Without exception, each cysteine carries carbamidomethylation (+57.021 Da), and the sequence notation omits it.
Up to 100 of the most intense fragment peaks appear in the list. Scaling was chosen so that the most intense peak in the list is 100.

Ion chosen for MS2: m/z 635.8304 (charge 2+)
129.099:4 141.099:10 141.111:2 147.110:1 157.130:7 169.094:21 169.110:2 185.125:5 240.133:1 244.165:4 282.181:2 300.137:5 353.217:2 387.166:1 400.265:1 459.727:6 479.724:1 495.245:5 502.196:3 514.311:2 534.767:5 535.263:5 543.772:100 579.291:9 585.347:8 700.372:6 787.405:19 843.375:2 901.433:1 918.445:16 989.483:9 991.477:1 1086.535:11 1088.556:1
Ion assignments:
y2 +PK: 244.165
y3 +R: 400.265
y4 +N: 514.311
y5 +A: 585.347
y6 +D: 700.372
y7 +S: 787.405
y8 +M: 918.445
y8^2+: 459.727
y9 +A: 989.483
y9^2+: 495.245
y10 +P: 1086.535
y10^2+: 543.772
y11^2+ +A: 579.291
b3 +LAP: 282.181
b4 +A: 353.217
y10-H2O^2+: 534.767
y10-NH3^2+: 535.263
internal APA: 240.133
internal PAM: 300.137
internal PAMS: 387.166
internal PAMSD: 502.196
First choice: LAPAMSDANRPK, 0.99
Mods: none
Elemental formula: C53H91N17O17S
Calculated mass: 1269.6500 Da
Precursor error: -2.9 ppm
Matched intensity: 79%

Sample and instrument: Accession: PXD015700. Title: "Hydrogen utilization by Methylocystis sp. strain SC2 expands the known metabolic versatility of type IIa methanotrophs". organism=Methylocystis hydrogenophila. The sample: strain: SC2; material: cells. Protease used: trypsin. Data were collected on Q Exactive.